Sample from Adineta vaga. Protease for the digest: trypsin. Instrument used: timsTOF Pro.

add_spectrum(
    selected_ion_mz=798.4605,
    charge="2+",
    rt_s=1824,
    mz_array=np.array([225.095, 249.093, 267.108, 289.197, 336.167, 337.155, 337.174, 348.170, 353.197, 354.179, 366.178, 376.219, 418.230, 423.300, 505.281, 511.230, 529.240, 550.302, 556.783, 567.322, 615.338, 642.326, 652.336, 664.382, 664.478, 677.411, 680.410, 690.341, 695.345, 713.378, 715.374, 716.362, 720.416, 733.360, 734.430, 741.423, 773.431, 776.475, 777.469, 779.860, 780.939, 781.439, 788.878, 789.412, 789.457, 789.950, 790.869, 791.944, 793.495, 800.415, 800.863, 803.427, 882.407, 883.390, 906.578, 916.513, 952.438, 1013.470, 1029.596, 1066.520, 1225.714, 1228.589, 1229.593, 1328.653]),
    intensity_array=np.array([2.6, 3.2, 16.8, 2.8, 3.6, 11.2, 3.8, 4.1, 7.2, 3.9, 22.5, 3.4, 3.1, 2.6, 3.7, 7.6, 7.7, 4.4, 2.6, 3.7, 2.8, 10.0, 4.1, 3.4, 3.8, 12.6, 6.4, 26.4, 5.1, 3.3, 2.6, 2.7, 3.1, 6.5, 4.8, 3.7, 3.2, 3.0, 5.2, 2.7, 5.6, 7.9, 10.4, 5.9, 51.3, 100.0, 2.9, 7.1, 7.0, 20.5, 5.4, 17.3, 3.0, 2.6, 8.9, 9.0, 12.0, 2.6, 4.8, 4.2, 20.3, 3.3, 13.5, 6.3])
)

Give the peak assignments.
  376.219 y4
  690.341 y7 +GEQ
  803.427 y8 +I
  916.513 y9 +L
  1029.596 y10 +L
  1225.714 y12 +PV
  677.411 y13²⁺ +K
  734.430 y14²⁺ +N
  567.322 b5
  680.410 b6 +L
  793.495 b7 +L
  906.578 b8 +I
  353.197 b3-H2O
  354.179 b3-NH3
  550.302 b5-NH3
  776.475 b7-NH3
  789.457 precursor-H2O²⁺
  789.950 precursor-NH3²⁺
  423.300 internal PVLL

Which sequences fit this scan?
QNKPVLLIGEQGTAK (0.99)

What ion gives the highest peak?
Peak m/z 789.950 -> precursor-NH3²⁺: the whole peptide after loss of ammonia.